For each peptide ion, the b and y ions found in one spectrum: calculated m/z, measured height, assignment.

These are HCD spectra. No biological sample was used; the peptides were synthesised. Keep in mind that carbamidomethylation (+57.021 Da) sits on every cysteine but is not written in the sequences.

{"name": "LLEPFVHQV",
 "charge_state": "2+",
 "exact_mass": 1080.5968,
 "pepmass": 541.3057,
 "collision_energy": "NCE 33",
 "mz_values": [118.086, 227.175, 246.145, 315.174, 356.218, 363.700, 383.204, 482.272, 629.341, 726.393, 855.436, 968.520],
 "intensity_values": [5, 99, 13, 5, 10, 25, 92, 24, 17, 100, 14, 9],
 "assignment": ["y1", "b2", "y2", "y5++", "b3", "y6++", "y3", "y4", "y5", "y6", "y7", "y8"]}

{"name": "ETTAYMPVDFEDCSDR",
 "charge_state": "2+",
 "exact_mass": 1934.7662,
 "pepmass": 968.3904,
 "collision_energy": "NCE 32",
 "mz_values": [175.119, 231.098, 290.146, 332.145, 377.178, 403.182, 537.209, 566.246, 620.251, 652.236, 685.771, 781.278, 928.346, 1043.373, 1142.442, 1239.495, 1370.535, 1533.599, 1604.636],
 "intensity_values": [8, 2, 1, 3, 2, 10, 13, 5, 7, 5, 3, 3, 17, 11, 5, 100, 27, 12, 3],
 "assignment": ["y1", "b2", "y2", "b3", "y3", "b4", "y4", "b5", "y10++", "y5", "y11++", "y6", "y7", "y8", "y9", "y10", "y11", "y12", "y13"]}

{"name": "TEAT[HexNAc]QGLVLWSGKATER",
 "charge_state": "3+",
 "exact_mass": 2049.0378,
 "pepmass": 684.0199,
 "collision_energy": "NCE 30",
 "mz_values": [175.119, 231.098, 302.135, 304.162, 374.701, 405.209, 467.741, 476.246, 524.283, 573.817, 604.341, 630.359, 658.870, 661.363, 722.899, 748.395, 873.949, 934.474, 1047.558, 1146.627, 1259.711, 1316.732, 1444.791],
 "intensity_values": [17, 46, 28, 3, 2, 8, 3, 15, 6, 9, 6, 7, 28, 25, 26, 57, 6, 79, 100, 63, 17, 44, 14],
 "assignment": ["y1", "b2", "b3", "y2", "y7++", "y3", "y8++", "y4", "y9++", "y10++", "y5", "y11++", "y12++", "y6", "y13++", "y7", "b15++", "y8", "y9", "y10", "y11", "y12", "y13"]}

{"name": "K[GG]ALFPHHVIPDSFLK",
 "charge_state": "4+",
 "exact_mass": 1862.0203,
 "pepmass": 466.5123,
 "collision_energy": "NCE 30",
 "mz_values": [147.113, 260.197, 314.182, 353.692, 407.265, 427.266, 473.256, 494.297, 522.791, 528.298, 574.335, 579.333, 596.827, 609.324, 645.354, 706.377, 775.430, 802.423, 808.446, 819.461, 918.529, 1055.588],
 "intensity_values": [21, 13, 15, 68, 4, 34, 65, 33, 42, 6, 10, 8, 11, 25, 15, 100, 4, 3, 26, 9, 5, 7],
 "assignment": ["y1", "y2", "b2", "y6++", "y3", "b3", "b7++", "y4", "b8++", "y9++", "b4", "b9++", "y10++", "y5", "y11++", "y6", "y13++", "b13++", "b6", "y7", "y8", "y9"]}

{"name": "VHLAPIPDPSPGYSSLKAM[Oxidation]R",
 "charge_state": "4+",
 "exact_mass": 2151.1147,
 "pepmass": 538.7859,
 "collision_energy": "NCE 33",
 "mz_values": [175.119, 237.135, 259.658, 350.219, 375.862, 393.191, 421.256, 437.224, 486.253, 507.917, 514.763, 518.309, 521.286, 563.290, 606.806, 631.393, 634.370, 655.332, 712.846, 721.403, 761.372, 808.435, 843.472, 971.498, 1028.519, 1125.572, 1212.604],
 "intensity_values": [4, 22, 4, 28, 7, 6, 49, 9, 3, 5, 8, 22, 7, 100, 20, 34, 1, 40, 4, 5, 8, 9, 7, 4, 5, 11, 1],
 "assignment": ["y1", "b2", "b5++", "b3", "y10+++", "y3", "b4", "y12+++", "y8++", "y14+++", "y9++", "b5", "y4", "y10++", "y11++", "b6", "y5", "y12++", "y13++", "y6", "y14++", "y7", "b8", "y8", "y9", "y10", "y11"]}

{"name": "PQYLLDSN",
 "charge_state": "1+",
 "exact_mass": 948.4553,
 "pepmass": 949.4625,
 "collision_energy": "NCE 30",
 "mz_values": [220.093, 226.119, 335.120, 389.182, 448.204, 502.266, 615.350, 724.351, 730.377, 817.409],
 "intensity_values": [5, 84, 3, 100, 4, 58, 15, 4, 12, 5],
 "assignment": ["y2", "b2", "y3", "b3", "y4", "b4", "b5", "y6", "b6", "b7"]}

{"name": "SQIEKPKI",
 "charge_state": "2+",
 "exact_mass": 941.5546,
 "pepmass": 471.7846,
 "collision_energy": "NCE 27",
 "mz_values": [132.102, 216.098, 260.197, 329.182, 357.250, 364.239, 406.237, 428.269, 458.225, 485.345, 586.320, 614.387, 683.372, 727.471, 811.467],
 "intensity_values": [5, 100, 3, 11, 36, 6, 4, 6, 6, 15, 1, 40, 1, 95, 3],
 "assignment": ["y1", "b2", "y2", "b3", "y3", "y6++", "b7++", "y7++", "b4", "y4", "b5", "y5", "b6", "y6", "b7"]}

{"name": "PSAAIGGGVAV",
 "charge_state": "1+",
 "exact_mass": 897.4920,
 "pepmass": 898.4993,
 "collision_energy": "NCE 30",
 "mz_values": [185.092, 256.129, 327.166, 440.250, 497.272, 554.293, 572.340, 611.315, 710.383, 781.420],
 "intensity_values": [5, 19, 100, 36, 7, 5, 10, 27, 33, 22],
 "assignment": ["b2", "b3", "b4", "b5", "b6", "b7", "y7", "b8", "b9", "b10"]}

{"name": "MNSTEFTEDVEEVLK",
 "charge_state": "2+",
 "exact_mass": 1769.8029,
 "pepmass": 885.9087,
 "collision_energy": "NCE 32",
 "mz_values": [147.113, 246.091, 260.197, 333.123, 359.265, 434.170, 488.308, 563.213, 604.806, 617.350, 669.327, 710.281, 716.419, 831.446, 960.488, 1055.399, 1061.536, 1154.467, 1208.604, 1337.647, 1438.695, 1525.727, 1639.770],
 "intensity_values": [23, 100, 34, 35, 21, 5, 27, 9, 2, 29, 1, 4, 26, 33, 37, 1, 83, 1, 85, 32, 21, 21, 3],
 "assignment": ["y1", "b2", "y2", "b3", "y3", "b4", "y4", "b5", "y10++", "y5", "y11++", "b6", "y6", "y7", "y8", "b9", "y9", "b10", "y10", "y11", "y12", "y13", "y14"]}

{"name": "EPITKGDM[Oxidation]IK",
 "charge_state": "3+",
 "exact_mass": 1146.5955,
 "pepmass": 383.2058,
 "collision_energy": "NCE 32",
 "mz_values": [147.113, 260.197, 313.679, 340.187, 354.191, 404.715, 407.232, 461.257, 522.259, 579.281, 707.376, 808.423],
 "intensity_values": [26, 9, 8, 9, 32, 40, 12, 11, 6, 100, 19, 13],
 "assignment": ["y1", "y2", "b6++", "b3", "y6++", "y7++", "y3", "y8++", "y4", "y5", "y6", "y7"]}

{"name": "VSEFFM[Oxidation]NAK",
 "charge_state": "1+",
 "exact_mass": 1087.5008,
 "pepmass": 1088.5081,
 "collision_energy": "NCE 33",
 "mz_values": [147.113, 187.108, 218.150, 316.150, 332.193, 463.219, 479.228, 610.287, 626.297, 757.323, 773.365, 871.365, 902.408, 942.403, 989.440],
 "intensity_values": [14, 15, 25, 41, 100, 48, 65, 20, 47, 8, 25, 6, 13, 12, 19],
 "assignment": ["y1", "b2", "y2", "b3", "y3", "b4", "y4", "b5", "y5", "b6", "y6", "b7", "y7", "b8", "y8"]}